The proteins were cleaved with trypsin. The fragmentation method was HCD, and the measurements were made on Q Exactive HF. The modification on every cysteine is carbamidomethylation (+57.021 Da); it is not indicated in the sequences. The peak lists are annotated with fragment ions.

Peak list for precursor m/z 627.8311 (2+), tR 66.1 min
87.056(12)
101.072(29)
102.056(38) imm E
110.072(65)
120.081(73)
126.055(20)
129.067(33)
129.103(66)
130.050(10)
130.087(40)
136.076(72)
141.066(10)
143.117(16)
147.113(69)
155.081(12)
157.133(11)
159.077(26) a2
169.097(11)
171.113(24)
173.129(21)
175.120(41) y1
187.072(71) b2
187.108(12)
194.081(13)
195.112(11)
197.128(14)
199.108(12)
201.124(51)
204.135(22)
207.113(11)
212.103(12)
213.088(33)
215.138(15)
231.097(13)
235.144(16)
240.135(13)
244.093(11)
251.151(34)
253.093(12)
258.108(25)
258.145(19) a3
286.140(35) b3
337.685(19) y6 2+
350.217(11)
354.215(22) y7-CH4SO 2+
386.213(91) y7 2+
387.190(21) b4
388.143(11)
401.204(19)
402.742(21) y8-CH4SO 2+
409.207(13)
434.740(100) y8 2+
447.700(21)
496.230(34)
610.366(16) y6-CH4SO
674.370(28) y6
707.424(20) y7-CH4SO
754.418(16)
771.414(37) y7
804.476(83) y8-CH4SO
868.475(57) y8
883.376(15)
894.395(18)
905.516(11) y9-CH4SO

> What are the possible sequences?
GEVTPPPAM(ox)LAR
Posterior probability: 99%
Other possibilities: n/a